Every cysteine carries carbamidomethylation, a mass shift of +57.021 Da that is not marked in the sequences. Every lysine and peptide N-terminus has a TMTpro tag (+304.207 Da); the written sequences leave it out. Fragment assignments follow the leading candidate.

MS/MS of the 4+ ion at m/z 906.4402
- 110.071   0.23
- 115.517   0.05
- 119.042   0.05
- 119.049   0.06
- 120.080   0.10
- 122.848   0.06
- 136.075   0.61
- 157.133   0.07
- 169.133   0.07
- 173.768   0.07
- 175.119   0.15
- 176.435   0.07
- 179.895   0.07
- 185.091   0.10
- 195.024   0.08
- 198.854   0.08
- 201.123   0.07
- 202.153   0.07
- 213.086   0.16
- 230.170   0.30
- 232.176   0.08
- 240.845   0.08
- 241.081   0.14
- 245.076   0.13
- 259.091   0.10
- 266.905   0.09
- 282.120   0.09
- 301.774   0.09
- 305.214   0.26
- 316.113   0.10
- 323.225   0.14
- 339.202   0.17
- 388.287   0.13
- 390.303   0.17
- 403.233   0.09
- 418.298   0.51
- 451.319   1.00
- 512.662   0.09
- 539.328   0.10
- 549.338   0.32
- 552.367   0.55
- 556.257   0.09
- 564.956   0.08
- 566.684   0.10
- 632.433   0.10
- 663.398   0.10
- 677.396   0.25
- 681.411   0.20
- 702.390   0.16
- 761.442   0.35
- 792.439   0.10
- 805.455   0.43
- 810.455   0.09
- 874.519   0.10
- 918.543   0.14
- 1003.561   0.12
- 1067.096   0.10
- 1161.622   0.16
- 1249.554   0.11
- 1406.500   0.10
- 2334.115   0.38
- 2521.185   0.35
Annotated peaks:
y1	451.319
y2	552.367
y3	681.411
y4	810.455
b1	418.298
b2	549.338
b3	677.396
b4	805.455
b5	918.543
b7	1161.622
b18	2521.185
y3-18	663.398
y4-18	792.439
a1	390.303
internal-EE-18	241.081
internal-DE	245.076
internal-EE	259.091
internal-ADE	316.113
imm. Y	136.075
intact tag	305.214
Assignment: LMQQLQDLEECREELDADEYEETK
Certainty: 0.90
Could also be: nothing close
Molecular formula: C140[13C]14H246N34[15N]4O57S2
Precursor mass error: +0.1 ppm
Share of listed intensity explained: 54%
Cleavages seen: 11 of 23
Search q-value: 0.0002
Protein: Protein LZIC (Lzic, Q8K3C3)
Protein positions: 23-46
Neutral mass: 3621.732 Da
Order not shown by the fragments: Q6-D7, L8-D18, E19-Y20

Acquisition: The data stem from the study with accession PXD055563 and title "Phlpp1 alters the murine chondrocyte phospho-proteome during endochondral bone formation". Species of origin: Mus musculus. Sample details: material: chondrocytes; extract: total protein (unenriched); fraction: 05. Cleaved with trypsin. Instrument: Orbitrap Fusion Lumos.